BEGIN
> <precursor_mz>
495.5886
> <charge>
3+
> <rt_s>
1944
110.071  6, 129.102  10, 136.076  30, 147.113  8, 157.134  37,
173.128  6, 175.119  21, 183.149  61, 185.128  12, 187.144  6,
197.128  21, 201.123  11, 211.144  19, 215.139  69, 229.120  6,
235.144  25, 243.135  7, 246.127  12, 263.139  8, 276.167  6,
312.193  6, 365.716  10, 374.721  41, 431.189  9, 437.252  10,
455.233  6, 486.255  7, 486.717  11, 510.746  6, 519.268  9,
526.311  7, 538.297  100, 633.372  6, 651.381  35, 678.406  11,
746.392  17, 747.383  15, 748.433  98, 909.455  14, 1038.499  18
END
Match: AIYVEYGYHITR
Conf.: 0.99
Formula: C70H101N17O19
Intensity explained: 22%
Bond coverage: 7 of 11
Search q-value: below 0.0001
Protein match: PGM2 protein (PGM2, A6QQ11)
Species: Bos taurus
Precursor neutral mass: 1483.744 Da
Order taken from the database: A1-I2, Y3-V4, G7-Y8, H9-I10
Fragment annotation: immonium H 110.07, immonium Y 136.08, a2 157.13, y1 175.12, b2 185.13, y2 276.17, y7(2+) 455.23, y8-H2O(2+) 510.75, y4 526.31, y6 746.39, y7 909.46, y8 1038.50

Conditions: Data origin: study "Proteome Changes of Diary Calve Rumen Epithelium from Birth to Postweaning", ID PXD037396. Derived from Bos taurus. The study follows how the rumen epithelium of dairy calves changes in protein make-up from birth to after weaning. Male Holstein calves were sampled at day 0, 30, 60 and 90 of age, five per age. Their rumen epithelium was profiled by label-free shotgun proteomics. Sample conditions: strain: Holstein; material: rumen epithelium. Protease: trypsin. Spectra from Q Exactive HF, fragmentation method HCD.